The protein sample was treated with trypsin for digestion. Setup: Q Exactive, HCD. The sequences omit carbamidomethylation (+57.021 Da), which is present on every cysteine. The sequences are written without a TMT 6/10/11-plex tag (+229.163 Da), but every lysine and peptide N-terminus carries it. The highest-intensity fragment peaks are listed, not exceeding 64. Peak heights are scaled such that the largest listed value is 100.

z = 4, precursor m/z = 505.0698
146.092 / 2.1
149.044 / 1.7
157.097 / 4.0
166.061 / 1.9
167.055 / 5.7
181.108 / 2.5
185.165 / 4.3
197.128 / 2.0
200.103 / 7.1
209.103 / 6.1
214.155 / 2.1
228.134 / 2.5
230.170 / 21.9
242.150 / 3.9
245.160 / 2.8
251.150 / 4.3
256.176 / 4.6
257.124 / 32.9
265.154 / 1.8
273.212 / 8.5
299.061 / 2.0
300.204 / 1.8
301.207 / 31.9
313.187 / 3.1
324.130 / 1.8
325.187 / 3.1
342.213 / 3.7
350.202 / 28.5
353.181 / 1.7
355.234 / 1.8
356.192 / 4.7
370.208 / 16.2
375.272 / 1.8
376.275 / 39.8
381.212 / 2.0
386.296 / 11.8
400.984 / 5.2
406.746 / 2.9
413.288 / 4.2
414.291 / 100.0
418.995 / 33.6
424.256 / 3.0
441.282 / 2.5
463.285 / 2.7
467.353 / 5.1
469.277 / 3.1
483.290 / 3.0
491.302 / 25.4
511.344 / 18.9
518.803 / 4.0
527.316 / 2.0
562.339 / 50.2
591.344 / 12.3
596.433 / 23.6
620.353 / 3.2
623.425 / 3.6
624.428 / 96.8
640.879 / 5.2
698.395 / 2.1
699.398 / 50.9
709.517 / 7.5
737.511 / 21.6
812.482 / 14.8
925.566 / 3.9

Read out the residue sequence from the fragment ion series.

The precursor at m/z 505.0698 with charge 4+ has a neutral mass of 2016.250 Da.

y series | from C-terminus | start H2O + H+ (19.018):
y1 376.275: +357.257 = K(+229.16)
y2 491.302: +115.027 = D
y3 562.339: +71.037 = A
y4 699.398: +137.059 = H
y5 812.482: +113.084 = L/I
y6 925.566: +113.084 = L/I
Difference between MH+ and the last y ion: 1091.69 = a stretch of undetermined residues

b ladder as read from the N-terminus, with a proton (1.007) as the base:
b1 301.207: +300.200 = A with the terminal +229.16
b2 414.291: +113.084 = L/I
b3 511.344: +97.053 = P
b4 624.428: +113.084 = L/I
b5 737.511: +113.083 = L/I

Across the two ladders, b 737.511 to the complement of y 925.566: 355.19 = a stretch of undetermined residues

What the steps support is ALPLL[gap 355.19]LLHADK; they leave the rest open. L is written for L/I.

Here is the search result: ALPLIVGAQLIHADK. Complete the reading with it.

Gap 355.19 -> VGAQ (355.186)
Total: 2016.250 Da calculated, 2016.250 Da from the precursor.

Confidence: very strong
Identified fragments: 157.097 VG internal, 181.108 HA-CO internal, 200.103 AQ internal, 209.103 HA internal, 214.155 QL-CO internal, 228.134 VGA internal, 230.170 cleaved tag, 242.150 QL internal, 251.150 IH internal, 257.124 GAQ internal, 273.212 a1, 301.207 b1, 313.187 AQL internal, 324.130 HAD internal, 350.202 y4(2+), 355.234 QLI internal, 356.192 VGAQ internal, 370.208 GAQL internal, 376.275 y1, 386.296 a2, 406.746 y5(2+), 414.291 b2, 463.285 y6(2+), 491.302 y2, 511.344 b3, 518.803 y7-NH3(2+), 527.316 y7(2+), 562.339 y3, 591.344 y9(2+), 596.433 a4, 624.428 b4, 640.879 y10(2+), 699.398 y4, 709.517 a5, 737.511 b5, 812.482 y5, 925.566 y6